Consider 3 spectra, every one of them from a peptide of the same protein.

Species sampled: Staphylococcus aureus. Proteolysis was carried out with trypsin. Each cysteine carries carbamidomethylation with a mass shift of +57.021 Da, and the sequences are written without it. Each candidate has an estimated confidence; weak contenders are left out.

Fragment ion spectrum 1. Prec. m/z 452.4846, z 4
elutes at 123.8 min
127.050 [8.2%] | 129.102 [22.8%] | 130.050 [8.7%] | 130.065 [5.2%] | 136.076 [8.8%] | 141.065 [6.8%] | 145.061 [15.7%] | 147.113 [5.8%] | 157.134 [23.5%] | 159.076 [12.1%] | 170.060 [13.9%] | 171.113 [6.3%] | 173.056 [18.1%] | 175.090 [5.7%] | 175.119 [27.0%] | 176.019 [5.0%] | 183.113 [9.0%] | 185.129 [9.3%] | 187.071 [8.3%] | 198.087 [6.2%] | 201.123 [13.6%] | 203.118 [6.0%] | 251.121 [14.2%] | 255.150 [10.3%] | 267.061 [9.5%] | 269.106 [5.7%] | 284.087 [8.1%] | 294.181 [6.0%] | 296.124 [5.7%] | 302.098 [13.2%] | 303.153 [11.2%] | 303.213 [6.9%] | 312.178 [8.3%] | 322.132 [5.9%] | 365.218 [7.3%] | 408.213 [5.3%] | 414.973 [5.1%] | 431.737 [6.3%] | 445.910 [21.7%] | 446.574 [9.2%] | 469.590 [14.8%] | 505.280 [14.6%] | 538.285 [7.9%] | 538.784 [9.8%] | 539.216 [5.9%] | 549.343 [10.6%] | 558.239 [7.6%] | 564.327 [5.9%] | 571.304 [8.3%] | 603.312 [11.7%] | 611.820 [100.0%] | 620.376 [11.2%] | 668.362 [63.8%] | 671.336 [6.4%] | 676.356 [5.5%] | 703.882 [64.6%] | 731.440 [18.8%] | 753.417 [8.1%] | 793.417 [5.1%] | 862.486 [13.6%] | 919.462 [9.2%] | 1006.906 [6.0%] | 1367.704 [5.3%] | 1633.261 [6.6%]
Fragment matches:
175.12: y1
303.21: y2
564.33: y4
919.46: y7
538.29: y8++
611.82: y9++
408.21: y9+++
668.36: y10++
445.91: y10+++
703.88: y11++
469.59: y11+++
753.42: y12++
173.06: b2
302.10: b3
603.31: y9-NH3++
284.09: b3-H2O
145.06: a2
157.13: int(AL-CO)
159.08: int(GE-CO)
171.11: int(VA)
185.13: int(AL)
187.07: int(GE)
538.78: y8++ iso1
Peptide candidates:
  DGEVALFRPEENFKR, probability 99%

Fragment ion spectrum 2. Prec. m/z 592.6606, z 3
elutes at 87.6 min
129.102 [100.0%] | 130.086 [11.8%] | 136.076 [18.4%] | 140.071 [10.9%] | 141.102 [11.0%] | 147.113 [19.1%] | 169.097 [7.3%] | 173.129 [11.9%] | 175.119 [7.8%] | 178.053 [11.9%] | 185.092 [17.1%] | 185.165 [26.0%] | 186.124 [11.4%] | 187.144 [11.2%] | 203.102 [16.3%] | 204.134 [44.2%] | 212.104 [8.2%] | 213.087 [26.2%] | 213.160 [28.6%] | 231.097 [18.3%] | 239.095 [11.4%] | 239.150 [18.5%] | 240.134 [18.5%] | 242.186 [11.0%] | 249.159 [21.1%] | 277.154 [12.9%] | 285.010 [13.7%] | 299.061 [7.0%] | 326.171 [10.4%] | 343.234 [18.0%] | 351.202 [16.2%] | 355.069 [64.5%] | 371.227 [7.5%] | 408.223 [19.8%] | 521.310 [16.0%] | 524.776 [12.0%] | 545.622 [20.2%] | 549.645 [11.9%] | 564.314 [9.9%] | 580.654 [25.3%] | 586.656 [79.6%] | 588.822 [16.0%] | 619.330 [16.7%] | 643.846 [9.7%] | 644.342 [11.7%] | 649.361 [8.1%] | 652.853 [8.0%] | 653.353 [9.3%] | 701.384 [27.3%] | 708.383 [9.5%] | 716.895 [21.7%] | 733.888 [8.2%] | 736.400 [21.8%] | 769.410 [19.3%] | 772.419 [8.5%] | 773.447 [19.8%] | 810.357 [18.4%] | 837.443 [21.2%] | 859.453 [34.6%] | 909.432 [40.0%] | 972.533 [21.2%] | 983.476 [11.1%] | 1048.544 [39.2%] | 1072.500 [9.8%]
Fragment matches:
147.11: y1
204.13: y2
351.20: y3
408.22: y4
521.31: y5
649.36: y6
736.40: y7
837.44: y8
1048.54: y10
524.78: y10++
588.82: y11++
652.85: y12++
716.90: y13++
773.45: y14++
549.65: y15+++
231.10: b2
564.31: b10++
129.10: y1-H2O
130.09: y1-NH3
186.12: y2-H2O
643.85: y12-H2O++
644.34: y12-NH3++
708.38: y13-NH3++
213.09: b2-H2O
326.17: b3-H2O
619.33: b11-H2O++
203.10: a2
586.66: p-H2O+++
212.10: int(PN)
242.19: int(LK)
343.23: int(TLK)
653.35: y12++ iso1
Peptide candidates:
  ETLKQKPNTSQLGFGK, probability 99%

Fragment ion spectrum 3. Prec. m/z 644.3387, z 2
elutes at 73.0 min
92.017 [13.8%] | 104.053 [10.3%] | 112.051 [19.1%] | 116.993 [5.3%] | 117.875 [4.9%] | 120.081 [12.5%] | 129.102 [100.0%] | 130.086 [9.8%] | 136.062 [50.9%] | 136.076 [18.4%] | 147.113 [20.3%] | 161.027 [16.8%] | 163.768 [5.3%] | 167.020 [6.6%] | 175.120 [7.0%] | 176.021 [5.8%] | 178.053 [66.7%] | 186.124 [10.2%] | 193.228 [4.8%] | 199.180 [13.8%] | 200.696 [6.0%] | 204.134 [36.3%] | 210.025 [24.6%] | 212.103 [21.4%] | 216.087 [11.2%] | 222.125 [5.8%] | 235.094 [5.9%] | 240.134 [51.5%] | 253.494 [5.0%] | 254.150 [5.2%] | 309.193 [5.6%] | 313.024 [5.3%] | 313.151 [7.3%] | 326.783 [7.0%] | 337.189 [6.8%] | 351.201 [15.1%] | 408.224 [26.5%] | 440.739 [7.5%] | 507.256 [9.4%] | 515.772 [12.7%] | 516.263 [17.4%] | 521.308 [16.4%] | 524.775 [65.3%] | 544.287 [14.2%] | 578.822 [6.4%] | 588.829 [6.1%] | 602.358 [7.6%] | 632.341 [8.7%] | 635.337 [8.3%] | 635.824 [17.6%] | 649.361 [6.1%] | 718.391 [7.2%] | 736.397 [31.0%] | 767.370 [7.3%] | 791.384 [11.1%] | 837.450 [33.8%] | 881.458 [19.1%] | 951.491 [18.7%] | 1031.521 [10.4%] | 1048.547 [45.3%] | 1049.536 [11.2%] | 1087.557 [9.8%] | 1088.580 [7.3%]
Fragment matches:
147.11: y1
204.13: y2
351.20: y3
408.22: y4
521.31: y5
649.36: y6
736.40: y7
837.45: y8
951.49: y9
1048.55: y10
524.78: y10++
588.83: y11++
240.13: b2
337.19: b3
767.37: b7
129.10: y1-H2O
130.09: y1-NH3
186.12: y2-H2O
632.34: y6-NH3
718.39: y7-H2O
1031.52: y10-NH3
515.77: y10-H2O++
516.26: y10-NH3++
222.13: b2-H2O
309.19: a3
635.34: p-H2O++
635.82: p-NH3++
212.10: int(PN)
313.15: int(PNT)
120.08: Imm-F
Peptide candidates:
  (pyro)-QKPNTSQLGFGK, probability 99%

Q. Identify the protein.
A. Probable branched-chain-amino-acid aminotransferase (ilvE, P63512).

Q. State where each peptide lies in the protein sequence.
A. ETLKQKPNTSQLGFGK (11-26), QKPNTSQLGFGK (15-26), DGEVALFRPEENFKR (79-93).

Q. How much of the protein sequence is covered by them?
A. Coverage: 31 of 358 residues, 9%.